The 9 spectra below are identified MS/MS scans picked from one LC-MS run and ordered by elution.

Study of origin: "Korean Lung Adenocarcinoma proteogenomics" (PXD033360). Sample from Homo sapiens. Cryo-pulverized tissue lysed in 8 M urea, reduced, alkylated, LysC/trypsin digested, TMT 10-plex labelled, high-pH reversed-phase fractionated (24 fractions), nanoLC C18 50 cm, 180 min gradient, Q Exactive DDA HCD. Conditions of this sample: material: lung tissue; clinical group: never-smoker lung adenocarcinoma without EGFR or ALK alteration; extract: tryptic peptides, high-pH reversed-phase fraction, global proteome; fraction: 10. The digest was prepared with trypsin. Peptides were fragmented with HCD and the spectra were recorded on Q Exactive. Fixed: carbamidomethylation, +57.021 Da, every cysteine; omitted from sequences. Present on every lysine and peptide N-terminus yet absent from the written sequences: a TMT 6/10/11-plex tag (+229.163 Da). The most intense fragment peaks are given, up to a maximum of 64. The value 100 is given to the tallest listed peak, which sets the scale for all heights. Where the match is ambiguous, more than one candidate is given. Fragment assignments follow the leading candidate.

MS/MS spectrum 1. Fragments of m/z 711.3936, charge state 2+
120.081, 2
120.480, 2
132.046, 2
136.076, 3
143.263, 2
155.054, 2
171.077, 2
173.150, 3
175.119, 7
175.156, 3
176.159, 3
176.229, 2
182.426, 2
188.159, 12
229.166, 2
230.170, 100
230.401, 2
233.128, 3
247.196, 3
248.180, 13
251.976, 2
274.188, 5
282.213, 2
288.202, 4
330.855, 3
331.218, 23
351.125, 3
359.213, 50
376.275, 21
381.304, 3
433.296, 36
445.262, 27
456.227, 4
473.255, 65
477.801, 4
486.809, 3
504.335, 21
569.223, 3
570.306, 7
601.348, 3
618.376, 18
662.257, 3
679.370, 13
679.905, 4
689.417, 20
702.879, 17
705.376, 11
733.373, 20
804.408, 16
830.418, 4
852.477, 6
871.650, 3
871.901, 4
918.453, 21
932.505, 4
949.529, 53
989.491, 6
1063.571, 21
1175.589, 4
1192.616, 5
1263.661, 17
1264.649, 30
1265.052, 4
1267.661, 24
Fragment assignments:
y1 +K 376.28
y2 +G 433.30
y3 +A 504.34
y4 +N 618.38
y5 +A 689.42
y6 +Y 852.48
y7 +P 949.53
y8 +N 1063.57
b1 +E 359.21
b2 +N 473.26
b3 +P 570.31
b4 +Y 733.37
b5 +A 804.41
b6 +N 918.45
b7 +A 989.49
y4-17 601.35
y7-17 932.51
b2-17 456.23
a1 331.22
a2 445.26
a4 705.38
precursor-17(2+) 702.88
Imm-Y 136.08
whole tag 230.17
Putative peptide: ENPYANAGK (very strong)

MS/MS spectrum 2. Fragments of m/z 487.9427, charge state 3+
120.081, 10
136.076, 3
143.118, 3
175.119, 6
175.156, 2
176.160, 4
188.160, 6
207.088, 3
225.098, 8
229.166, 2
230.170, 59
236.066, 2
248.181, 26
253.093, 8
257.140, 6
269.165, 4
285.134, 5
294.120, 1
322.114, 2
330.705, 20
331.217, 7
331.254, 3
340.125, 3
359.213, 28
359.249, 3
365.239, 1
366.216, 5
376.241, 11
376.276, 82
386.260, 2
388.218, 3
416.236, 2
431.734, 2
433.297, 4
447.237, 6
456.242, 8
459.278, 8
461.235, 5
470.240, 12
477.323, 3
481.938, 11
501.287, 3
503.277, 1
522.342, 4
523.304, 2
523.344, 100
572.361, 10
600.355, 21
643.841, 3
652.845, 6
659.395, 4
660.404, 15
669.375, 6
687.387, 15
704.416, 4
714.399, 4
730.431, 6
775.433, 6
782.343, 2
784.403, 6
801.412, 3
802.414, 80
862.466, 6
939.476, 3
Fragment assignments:
y1 +K 376.28
y2 +F 523.34
y3 +H 660.40
y3(2+) 330.71
y4 +D 775.43
y4(2+) 388.22
y5 +S 862.47
y5(2+) 431.73
b1 +E 359.21
b3 +QL 600.36
b4 +S 687.39
b5 +D 802.41
b6 +H 939.48
b6(2+) 470.24
y1-17 359.25
b4-18 669.38
b5-18 784.40
b6-18(2+) 461.24
a1 331.22
a2 459.28
a3 572.36
a4 659.40
precursor-18(3+) 481.94
int DH-28 225.10
int DH 253.09
int HF-28 257.14
int HF 285.13
int SDH-18 322.11
int SDH 340.13
Imm-F 120.08
whole tag 230.17
Putative peptide: EQLSDHFK (very strong)

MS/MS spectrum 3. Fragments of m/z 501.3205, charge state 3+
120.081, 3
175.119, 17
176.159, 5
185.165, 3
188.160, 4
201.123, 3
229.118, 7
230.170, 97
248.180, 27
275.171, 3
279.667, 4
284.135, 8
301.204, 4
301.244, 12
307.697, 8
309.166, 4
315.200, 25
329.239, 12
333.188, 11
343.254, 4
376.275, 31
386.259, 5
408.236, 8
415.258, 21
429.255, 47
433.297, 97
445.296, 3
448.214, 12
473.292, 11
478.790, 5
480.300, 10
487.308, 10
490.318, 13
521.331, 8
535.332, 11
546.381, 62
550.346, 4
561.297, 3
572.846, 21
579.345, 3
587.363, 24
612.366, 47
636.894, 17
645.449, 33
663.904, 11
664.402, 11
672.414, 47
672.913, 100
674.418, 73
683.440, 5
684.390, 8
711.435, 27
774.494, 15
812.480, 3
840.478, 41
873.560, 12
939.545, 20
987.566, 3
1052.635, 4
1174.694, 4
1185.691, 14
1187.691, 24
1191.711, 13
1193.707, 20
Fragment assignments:
y1 +K 376.28
y2 +G 433.30
y3 +I 546.38
y4 +V 645.45
y5 +E 774.49
y6 +V 873.56
y9(2+) +GSR 587.36
b1 +V 329.24
b2 +G 386.26
b3 +S 473.29
b4(2+) +R 315.20
b6(2+) +VE 429.26
b7(2+) +V 478.79
b8(2+) +I 535.33
b4-17 612.37
b5-17 711.44
b6-17 840.48
b7-17 939.55
b8-17 1052.64
a1 301.24
a3 445.30
int VE-28 201.12
int VE 229.12
whole tag 230.17
Putative peptide: VGSRVEVIGK (very strong)

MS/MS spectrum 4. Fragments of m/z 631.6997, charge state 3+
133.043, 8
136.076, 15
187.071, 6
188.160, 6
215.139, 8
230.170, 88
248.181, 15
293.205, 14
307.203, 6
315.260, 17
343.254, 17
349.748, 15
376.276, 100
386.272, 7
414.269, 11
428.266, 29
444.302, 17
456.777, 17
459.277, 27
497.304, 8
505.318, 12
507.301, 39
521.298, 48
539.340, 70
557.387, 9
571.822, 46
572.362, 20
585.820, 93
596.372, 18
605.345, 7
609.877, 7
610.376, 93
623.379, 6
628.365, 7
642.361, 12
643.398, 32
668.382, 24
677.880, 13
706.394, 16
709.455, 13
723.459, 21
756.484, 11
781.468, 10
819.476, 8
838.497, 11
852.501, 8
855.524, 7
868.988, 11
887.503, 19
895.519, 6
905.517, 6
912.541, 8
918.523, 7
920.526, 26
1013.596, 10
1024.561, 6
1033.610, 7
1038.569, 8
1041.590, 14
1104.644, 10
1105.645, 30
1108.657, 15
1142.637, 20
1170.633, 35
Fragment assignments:
y1 +K 376.28
y2 +Y 539.34
y3 +A 610.38
y4 +I 723.46
y5 +E 852.50
y7 +GE 1038.57
b1 +R 386.27
b3(2+) +QV 307.20
b5 +LE 855.52
b5(2+) 428.27
b6 +G 912.54
b6(2+) 456.78
b7 +E 1041.59
b7(2+) 521.30
b8 +E 1170.63
b8(2+) 585.82
b9(2+) +I 642.36
b10(2+) +A 677.88
b2-17 497.30
b3-17 596.37
b4-17 709.46
b5-17 838.50
b6-17 895.52
b7-17 1024.56
a7 1013.60
a8 1142.64
int EG 187.07
Imm-Y 136.08
whole tag 230.17
Putative peptide: RQVLEGEEIAYK (very strong)

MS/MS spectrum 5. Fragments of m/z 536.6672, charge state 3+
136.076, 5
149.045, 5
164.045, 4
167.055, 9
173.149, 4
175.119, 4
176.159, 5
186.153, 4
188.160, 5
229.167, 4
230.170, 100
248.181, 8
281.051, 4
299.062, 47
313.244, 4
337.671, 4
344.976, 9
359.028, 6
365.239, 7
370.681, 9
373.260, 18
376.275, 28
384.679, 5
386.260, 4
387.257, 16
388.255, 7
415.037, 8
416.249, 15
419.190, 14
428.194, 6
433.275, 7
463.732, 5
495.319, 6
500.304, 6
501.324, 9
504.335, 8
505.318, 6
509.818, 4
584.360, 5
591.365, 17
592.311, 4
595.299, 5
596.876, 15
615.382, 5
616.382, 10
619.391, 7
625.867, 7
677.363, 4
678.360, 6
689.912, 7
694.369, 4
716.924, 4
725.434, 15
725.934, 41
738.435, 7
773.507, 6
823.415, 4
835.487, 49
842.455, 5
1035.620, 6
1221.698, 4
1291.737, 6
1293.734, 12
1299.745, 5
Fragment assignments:
y1 +K 376.28
y2 +Q 504.34
y3 +S 591.37
y4 +F 738.44
y5 +P 835.49
y6(2+) +K 596.88
b1 +W 416.25
b2 +K 773.51
b2(2+) 387.26
a1 388.26
whole tag 230.17
Putative peptide: WKPFSQK (very strong)

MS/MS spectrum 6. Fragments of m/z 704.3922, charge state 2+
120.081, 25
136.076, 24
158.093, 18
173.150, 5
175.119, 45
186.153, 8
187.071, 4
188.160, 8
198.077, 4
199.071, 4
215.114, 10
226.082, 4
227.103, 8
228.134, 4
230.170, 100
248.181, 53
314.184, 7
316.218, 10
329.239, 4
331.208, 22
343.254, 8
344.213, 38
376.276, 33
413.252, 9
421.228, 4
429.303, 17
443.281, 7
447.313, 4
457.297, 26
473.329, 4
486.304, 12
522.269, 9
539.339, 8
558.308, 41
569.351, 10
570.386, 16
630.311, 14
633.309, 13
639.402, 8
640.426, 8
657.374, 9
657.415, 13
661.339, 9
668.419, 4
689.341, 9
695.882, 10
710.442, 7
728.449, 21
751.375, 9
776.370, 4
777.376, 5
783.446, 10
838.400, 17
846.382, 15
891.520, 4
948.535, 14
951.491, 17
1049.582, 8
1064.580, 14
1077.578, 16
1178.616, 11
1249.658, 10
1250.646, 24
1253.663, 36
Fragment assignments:
y1 +R 175.12
y3 +VG 331.21
y7 751.38
y8 +S 838.40
y9 +L 951.49
y10 +L 1064.58
b1 +N 344.21
b2 +L 457.30
b3 +L 570.39
b4 +S 657.42
b5 +A 728.45
b6 +Y 891.52
b7 +G 948.54
b8 +E 1077.58
y1-17 158.09
y2-17 215.11
y3-17 314.18
b4-18 639.40
b5-18 710.44
a1 316.22
a2 429.30
a8 1049.58
precursor-17(2+) 695.88
int GE 187.07
Imm-Y 136.08
whole tag 230.17
Putative peptide: NLLSAYGEVGR (very strong)

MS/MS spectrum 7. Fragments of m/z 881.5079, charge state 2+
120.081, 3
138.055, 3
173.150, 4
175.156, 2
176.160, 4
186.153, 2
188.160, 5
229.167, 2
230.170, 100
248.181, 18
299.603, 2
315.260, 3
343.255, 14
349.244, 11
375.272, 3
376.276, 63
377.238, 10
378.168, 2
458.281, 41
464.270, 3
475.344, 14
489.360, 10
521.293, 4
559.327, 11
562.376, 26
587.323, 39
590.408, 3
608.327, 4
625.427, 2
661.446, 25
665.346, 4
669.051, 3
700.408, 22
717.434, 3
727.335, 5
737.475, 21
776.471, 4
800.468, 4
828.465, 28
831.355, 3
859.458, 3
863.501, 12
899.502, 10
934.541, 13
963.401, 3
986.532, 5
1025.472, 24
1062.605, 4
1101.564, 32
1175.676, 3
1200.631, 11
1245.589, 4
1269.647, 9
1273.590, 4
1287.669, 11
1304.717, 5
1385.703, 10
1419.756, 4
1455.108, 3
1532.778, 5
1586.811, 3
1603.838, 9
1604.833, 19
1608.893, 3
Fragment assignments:
y1 +K 376.28
y2 +V 475.34
y3 +S 562.38
y4 +V 661.45
y5 +D 776.47
y6 +S 863.50
y7 +A 934.54
y8 +Q 1062.61
y9 +L 1175.68
y10 +E 1304.72
y11 +D 1419.76
b1 +L 343.26
b2 +D 458.28
b3 +E 587.32
b4 +L 700.41
b5 +Q 828.47
b6 +A 899.50
b7 +S 986.53
b8 +D 1101.56
b9 +V 1200.63
b10 +S 1287.67
b10-18 1269.65
a1 315.26
a3 559.33
a5 800.47
whole tag 230.17
Putative peptide: LDELQASDVSVK (strong)

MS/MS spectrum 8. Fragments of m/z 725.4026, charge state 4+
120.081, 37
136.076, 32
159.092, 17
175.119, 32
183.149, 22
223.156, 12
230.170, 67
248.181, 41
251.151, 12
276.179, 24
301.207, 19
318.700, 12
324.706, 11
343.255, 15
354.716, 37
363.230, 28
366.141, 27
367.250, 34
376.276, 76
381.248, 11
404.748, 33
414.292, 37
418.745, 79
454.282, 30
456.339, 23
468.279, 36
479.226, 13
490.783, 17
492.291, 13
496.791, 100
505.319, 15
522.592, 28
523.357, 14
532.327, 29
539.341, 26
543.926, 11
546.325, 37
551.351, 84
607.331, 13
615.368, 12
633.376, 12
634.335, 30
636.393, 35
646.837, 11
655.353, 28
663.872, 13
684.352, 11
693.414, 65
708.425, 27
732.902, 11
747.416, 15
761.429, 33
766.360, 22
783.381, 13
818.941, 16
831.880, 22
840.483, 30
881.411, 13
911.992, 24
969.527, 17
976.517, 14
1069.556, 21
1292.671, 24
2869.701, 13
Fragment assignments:
y1 +R 175.12
y8(2+) 492.29
y12(2+) 655.35
y14(2+) +LV 761.43
y15(2+) +D 818.94
y17(2+) +SV 911.99
y18(2+) +E 976.52
y19(2+) +W 1069.56
b1 +A 301.21
b2 +L 414.29
b3 +H 551.35
b3(2+) 276.18
b4(2+) +P 324.71
b5(2+) +L 381.25
y12-17 1292.67
y12-17(2+) 646.84
a3 523.36
Imm-W 159.09
whole tag 230.17
Putative peptide: ALHPLWESVDLVPGGDRQSPINIR (very strong)

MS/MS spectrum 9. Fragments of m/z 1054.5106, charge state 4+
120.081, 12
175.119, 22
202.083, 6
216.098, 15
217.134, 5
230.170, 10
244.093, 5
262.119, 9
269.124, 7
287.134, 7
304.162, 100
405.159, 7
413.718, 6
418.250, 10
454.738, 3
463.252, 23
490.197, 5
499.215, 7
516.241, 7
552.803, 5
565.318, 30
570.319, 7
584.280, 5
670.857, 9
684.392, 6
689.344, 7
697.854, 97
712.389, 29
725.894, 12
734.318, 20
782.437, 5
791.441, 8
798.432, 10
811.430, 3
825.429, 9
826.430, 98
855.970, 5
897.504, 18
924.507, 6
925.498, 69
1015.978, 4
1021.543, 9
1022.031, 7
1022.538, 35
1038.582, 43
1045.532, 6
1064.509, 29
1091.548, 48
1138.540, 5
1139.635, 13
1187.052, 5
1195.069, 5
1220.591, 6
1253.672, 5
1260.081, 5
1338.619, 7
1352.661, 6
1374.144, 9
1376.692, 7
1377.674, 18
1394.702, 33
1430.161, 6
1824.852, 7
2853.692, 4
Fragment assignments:
y1 +R 175.12
y2 +E 304.16
y4 +PD 516.24
y7 +VPV 811.43
y12 1394.70
y12(2+) 697.85
y17(2+) 1015.98
y18(2+) +P 1064.51
y20(2+) +NF 1195.07
y23(2+) +SAE 1338.62
y24(2+) +A 1374.14
b2 +ST 418.25
b3 +F 565.32
b4 +F 712.39
b5 +N 826.43
b6 +V 925.50
b7 +L 1038.58
b8 +T 1139.64
b9 +N 1253.67
y2-17 287.13
y4-17 499.22
y12-18 1376.69
y12-17 1377.67
y12-17(2+) 689.34
a4 684.39
a5 798.43
a6 897.50
int NS 202.08
int TN 216.10
int EN 244.09
int FN 262.12
int PFC 405.16
int CTID 490.20
int PNESR 584.28
int PFCTID 734.32
Imm-F 120.08
whole tag 230.17
Putative peptide: STFFNVLTNSQASAENFPFCTIDPNESRVPVPDER (very strong)